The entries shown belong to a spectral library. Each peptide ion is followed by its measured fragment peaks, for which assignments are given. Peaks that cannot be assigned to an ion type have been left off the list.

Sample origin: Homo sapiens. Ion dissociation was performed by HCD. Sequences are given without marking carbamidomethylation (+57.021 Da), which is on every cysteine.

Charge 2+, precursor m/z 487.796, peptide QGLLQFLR
[120.081,22] Imm-F
[143.119,6] int. GL-CO
[158.093,8] a2
[168.077,21] b2-H2O
[169.061,4] b2-NH3
[171.114,5] int. GL
[175.120,30] y1
[186.088,10] b2
[242.151,8] int. LQ
[271.177,5] a3
[281.162,10] b3-H2O
[282.145,9] b3-NH3
[288.204,11] y2
[299.172,16] b3
[338.712,2] y5++
[394.248,4] b4-H2O
[395.228,8] b4-NH3
[418.250,4] y3-NH3
[435.273,49] y3
[478.789,100] precursor-H2O++
[522.303,5] b5-H2O
[545.323,5] y4-H2O
[546.306,22] y4-NH3
[563.333,73] y4
[659.384,5] y5-NH3
[669.373,4] b6-H2O
[670.364,4] b6-NH3
[676.416,53] y5
[789.502,23] y6
[846.523,21] y7
Reliability: high, 99%

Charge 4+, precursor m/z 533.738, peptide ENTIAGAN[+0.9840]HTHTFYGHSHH
[110.071,82] Imm-H
[120.081,6] Imm-F
[156.076,100] y1
[216.097,7] a2
[226.081,32] b2-H2O
[244.093,14] b2
[275.125,7] y2-H2O
[327.130,52] b3-H2O
[345.139,8] b3
[380.166,9] y3
[440.216,8] b4-H2O
[517.229,12] y4
[529.228,25] precursor-H2O++++
[558.908,60] y15+++
[574.248,23] y5
[603.267,11] y10-H2O++
[737.316,45] y6
[802.346,29] y14++
[828.845,9] y15-H2O++
[829.362,11] y15-NH3++
[837.862,35] y15++
Reliability: high, 99%

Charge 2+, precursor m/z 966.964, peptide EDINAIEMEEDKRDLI
[186.087,16] int. NA
[227.066,12] b2-H2O
[228.134,14] int. IN
[245.077,53] b2
[299.171,26] int. INA
[340.149,14] b3-H2O
[358.161,19] b3
[414.200,10] int. DINA
[428.215,9] int. NAIE
[454.192,15] b4-H2O
[472.203,14] b4
[515.245,11] a5
[516.315,20] y4
[525.232,30] b5-H2O
[526.217,10] b5-NH3
[543.241,43] b5
[644.409,70] y5
[695.848,10] y11++
[742.409,14] y6-NH3
[759.436,18] y6
[788.390,8] y13++
[888.481,15] y7
[1017.523,20] y8
[1148.563,45] y9
[1259.601,21] y10-H2O
[1277.604,100] y10
[1390.687,42] y11
[1461.727,29] y12
[1575.767,17] y13
[1576.772,18] y13 M+1
Reliability: high, 99%